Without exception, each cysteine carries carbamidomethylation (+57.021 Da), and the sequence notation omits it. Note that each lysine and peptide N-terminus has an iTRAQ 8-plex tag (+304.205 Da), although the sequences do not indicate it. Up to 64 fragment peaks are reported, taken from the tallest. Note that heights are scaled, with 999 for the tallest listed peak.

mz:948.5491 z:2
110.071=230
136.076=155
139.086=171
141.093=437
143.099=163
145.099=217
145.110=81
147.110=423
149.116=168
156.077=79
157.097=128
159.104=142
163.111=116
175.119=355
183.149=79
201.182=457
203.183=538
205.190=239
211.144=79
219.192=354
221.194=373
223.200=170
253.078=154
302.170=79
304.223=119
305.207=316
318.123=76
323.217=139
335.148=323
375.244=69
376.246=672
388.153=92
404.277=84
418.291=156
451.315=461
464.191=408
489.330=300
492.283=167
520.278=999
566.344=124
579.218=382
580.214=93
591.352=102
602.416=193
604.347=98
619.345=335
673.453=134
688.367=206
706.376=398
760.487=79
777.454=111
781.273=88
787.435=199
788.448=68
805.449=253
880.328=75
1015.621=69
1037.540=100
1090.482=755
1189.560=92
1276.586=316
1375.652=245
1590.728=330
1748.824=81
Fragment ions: 451.315 [y1 +K], 566.344 [y2 +D], 1037.540 [y7], 376.246 [b1 +A], 489.330 [b2 +I], 602.416 [b3 +L], 673.453 [b4 +A], 760.487 [b5 +S]
Best match: AILASVGVEADDK 90%
Molecular formula: C69[13C]14H142N20[15N]2O27; Matched intensity: 14%; From protein: Large ribosomal subunit protein P2 (C7M84_025262, A0A3R7PC66); Neutral mass: 1895.084 Da; Order not fixed by the main ion series: G7-D11

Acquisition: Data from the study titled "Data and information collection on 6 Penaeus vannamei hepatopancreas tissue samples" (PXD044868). This one is from Penaeus vannamei. Experimental condition: material: hepatopancreas; treatment: white spot syndrome virus infection; time: 12 h post infection. Cleavage enzyme: trypsin. The instrument was Q Exactive HF.